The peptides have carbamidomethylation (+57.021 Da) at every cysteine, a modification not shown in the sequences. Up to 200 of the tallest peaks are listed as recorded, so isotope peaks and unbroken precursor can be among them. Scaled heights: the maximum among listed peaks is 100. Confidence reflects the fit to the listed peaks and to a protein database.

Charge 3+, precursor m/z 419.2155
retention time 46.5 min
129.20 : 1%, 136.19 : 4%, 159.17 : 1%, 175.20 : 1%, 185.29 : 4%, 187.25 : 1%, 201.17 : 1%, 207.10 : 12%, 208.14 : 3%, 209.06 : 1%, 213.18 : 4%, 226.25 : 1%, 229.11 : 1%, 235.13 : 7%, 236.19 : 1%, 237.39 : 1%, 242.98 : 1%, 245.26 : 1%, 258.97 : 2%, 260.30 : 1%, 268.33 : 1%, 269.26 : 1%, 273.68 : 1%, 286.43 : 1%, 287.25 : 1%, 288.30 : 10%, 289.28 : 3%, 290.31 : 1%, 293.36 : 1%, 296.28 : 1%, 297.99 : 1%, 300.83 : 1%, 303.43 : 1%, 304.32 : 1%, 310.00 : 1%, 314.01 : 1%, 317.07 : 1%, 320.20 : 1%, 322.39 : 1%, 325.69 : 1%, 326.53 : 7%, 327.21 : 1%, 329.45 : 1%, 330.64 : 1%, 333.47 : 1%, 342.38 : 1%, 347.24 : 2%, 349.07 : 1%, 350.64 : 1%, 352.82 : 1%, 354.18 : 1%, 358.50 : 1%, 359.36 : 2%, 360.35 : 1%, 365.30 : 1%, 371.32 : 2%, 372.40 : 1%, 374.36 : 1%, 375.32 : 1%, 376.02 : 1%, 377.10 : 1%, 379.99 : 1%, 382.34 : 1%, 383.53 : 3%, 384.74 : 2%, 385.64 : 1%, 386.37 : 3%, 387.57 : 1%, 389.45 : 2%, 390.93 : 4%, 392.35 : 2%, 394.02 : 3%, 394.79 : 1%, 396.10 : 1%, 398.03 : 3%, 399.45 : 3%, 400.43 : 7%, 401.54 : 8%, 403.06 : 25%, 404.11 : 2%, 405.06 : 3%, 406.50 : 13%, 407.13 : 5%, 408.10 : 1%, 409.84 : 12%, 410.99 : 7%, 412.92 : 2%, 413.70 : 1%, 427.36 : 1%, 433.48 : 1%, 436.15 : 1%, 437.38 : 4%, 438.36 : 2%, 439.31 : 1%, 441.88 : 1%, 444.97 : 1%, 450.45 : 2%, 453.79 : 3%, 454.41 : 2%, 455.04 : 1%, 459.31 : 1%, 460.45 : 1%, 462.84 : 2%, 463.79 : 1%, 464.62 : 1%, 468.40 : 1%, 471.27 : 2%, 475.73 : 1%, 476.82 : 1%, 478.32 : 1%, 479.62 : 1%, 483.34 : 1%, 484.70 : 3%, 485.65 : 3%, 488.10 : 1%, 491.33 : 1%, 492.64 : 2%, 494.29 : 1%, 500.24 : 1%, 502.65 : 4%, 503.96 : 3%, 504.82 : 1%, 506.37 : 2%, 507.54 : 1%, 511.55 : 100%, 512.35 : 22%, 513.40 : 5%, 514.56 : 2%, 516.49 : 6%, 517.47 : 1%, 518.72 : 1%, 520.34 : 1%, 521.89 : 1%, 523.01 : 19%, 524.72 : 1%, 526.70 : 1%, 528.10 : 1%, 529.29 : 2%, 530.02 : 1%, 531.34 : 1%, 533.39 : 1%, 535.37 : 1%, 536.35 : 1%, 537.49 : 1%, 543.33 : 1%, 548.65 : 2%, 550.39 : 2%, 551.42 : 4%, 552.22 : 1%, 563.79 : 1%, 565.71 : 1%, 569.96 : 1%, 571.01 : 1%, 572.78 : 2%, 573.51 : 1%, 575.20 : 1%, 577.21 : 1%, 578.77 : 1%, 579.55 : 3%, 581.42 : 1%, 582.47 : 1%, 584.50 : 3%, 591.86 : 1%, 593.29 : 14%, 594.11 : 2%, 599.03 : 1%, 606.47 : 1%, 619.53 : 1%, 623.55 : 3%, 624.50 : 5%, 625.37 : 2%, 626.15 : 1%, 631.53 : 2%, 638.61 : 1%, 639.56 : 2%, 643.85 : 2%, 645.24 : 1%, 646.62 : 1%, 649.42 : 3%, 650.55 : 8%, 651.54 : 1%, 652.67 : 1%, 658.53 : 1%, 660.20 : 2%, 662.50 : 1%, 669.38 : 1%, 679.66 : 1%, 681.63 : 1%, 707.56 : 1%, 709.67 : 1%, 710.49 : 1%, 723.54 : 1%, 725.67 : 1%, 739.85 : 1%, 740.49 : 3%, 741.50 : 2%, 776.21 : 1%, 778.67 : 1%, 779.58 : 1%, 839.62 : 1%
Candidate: AYDKFDVEIR
P(correct): 0.99
Calculated monoisotopic mass: 1254.6245 Da | Intensity explained: 30% | Bond coverage: 5 of 9 | Protein match: Intermembrane lipid transfer protein VPS13C (Vps13c, Q8BX70) | Protein's organism: Mus musculus
Fragment ions: 136.19 imm(Y), 207.10 a2, 235.13 b2, 288.30 y2, 453.79 y7^2, 511.55 y8^2, 516.49 y4, 517.47 y4 iso1, 593.29 y9^2, 740.49 b6

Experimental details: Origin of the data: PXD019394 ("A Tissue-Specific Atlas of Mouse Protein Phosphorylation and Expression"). Sample from Mus musculus. Conditions of this sample: run type: fraction series; material: brain; extract: whole proteome, in-gel tryptic digest; fraction: 1. The protein sample was treated with trypsin for digestion. Acquisition details: instrument LTQ Orbitrap, fragmentation CID. The fragment scans are low resolution (about ±0.5 m/z).